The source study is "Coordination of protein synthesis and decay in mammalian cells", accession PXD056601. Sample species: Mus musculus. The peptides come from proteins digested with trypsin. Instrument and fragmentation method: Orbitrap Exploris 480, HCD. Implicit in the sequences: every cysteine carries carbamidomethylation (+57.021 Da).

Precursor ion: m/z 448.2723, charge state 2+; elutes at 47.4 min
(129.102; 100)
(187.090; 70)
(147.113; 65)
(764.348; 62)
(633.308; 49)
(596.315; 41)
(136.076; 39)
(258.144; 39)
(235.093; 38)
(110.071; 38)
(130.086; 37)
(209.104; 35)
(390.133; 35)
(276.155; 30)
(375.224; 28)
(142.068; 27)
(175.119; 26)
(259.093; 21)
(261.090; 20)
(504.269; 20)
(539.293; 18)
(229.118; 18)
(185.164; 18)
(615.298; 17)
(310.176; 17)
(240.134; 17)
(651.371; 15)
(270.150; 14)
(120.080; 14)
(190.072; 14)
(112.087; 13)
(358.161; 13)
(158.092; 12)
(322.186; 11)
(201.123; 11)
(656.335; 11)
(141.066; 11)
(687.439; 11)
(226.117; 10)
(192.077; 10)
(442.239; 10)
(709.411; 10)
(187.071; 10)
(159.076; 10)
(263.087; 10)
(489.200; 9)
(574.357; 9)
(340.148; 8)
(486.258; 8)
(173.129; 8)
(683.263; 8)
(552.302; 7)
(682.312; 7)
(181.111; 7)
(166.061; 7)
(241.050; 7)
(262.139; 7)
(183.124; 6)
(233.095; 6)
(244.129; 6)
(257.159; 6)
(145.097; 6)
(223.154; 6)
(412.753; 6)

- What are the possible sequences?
  AHILSVQK
Confidence: high
Also possible: none found

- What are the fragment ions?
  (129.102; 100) y1-H2O
(187.090; 70) ?
(147.113; 65) y1
(764.348; 62) ?
(633.308; 49) ?
(596.315; 41) ?
(136.076; 39) ?
(258.144; 39) y2-NH3
(235.093; 38) ?
(110.071; 38) H immonium
(130.086; 37) y1-NH3
(209.104; 35) b2
(390.133; 35) ?
(276.155; 30) ?
(375.224; 28) b7++
(142.068; 27) ?
(175.119; 26) ?
(259.093; 21) ?
(261.090; 20) ?
(504.269; 20) ?
(539.293; 18) ?
(229.118; 18) ?
(185.164; 18) ?
(615.298; 17) ?
(310.176; 17) ?
(240.134; 17) ?
(651.371; 15) ?
(270.150; 14) ?
(120.080; 14) ?
(190.072; 14) ?
(112.087; 13) ?
(358.161; 13) ?
(158.092; 12) ?
(322.186; 11) b3
(201.123; 11) ?
(656.335; 11) ?
(141.066; 11) ?
(687.439; 11) y6
(226.117; 10) ?
(192.077; 10) ?
(442.239; 10) ?
(709.411; 10) ?
(187.071; 10) ?
(159.076; 10) ?
(263.087; 10) ?
(489.200; 9) ?
(574.357; 9) y5
(340.148; 8) ?
(486.258; 8) ?
(173.129; 8) ?
(683.263; 8) ?
(552.302; 7) ?
(682.312; 7) ?
(181.111; 7) a2
(166.061; 7) ?
(241.050; 7) ?
(262.139; 7) ?
(183.124; 6) ?
(233.095; 6) ?
(244.129; 6) ?
(257.159; 6) y2-H2O
(145.097; 6) ?
(223.154; 6) ?
(412.753; 6) y7++

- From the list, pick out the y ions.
  y1, y5, y6 and y7.

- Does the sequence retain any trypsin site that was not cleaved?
  No site was missed.

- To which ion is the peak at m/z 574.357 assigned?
  m/z 574.357 is y5: the last 5 residues (LSVQK), charge 1+.

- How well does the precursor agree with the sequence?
  Theoretical m/z = 448.2716, thus error = +1.5 ppm.